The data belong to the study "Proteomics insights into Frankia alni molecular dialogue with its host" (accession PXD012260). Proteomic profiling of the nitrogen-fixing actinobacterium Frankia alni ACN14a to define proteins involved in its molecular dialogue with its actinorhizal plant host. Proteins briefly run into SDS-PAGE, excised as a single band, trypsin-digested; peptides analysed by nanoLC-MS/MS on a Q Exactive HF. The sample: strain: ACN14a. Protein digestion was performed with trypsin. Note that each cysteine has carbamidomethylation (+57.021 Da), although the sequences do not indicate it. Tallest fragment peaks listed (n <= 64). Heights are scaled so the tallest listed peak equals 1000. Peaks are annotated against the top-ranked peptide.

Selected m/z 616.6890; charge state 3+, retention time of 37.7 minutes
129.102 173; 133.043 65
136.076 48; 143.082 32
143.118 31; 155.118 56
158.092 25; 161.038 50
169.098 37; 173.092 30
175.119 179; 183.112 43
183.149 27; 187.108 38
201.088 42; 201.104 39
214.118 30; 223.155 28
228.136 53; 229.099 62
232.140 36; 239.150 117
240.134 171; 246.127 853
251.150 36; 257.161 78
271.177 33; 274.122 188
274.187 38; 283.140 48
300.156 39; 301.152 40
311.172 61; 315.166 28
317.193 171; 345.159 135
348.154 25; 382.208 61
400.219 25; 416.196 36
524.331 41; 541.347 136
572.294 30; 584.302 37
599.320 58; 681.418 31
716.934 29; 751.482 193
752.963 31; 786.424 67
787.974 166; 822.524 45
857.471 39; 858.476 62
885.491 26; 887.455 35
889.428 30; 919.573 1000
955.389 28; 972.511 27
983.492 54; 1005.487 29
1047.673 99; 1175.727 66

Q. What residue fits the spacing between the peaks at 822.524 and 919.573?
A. Subtraction gives 97.049, which matches the residue mass of proline (P) (97.053).

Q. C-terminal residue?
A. It is arginine (R).

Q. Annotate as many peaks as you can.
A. 133.043 a1 | 143.082 int AA | 158.092 y1-NH3 | 169.098 int PA | 175.119 y1 | 187.108 int SV | 214.118 int AAA | 228.136 int VQ | 246.127 a2 | 257.161 y2-NH3 | 271.177 y5++ | 274.122 b2 | 274.187 y2 | 301.152 int AAAS | 315.166 int SVQ | 345.159 b3 | 416.196 b4 | 541.347 y5 | 681.418 y13++ | 716.934 y14++ | 751.482 y7 | 787.974 y16++ | 822.524 y8 | 919.573 y9 | 1047.673 y10 | 1175.727 y11

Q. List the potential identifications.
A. CIAAASVQKPAPLPAVVR
Conf.: firm

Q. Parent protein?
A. Uncharacterized protein (FRAAL1382, Q0RQY2), residues 139 to 156.

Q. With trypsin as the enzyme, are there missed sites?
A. No, none.

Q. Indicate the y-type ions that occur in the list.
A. y1, y2, y5, y7, y8, y9, y10, y11, y13, y14 and y16.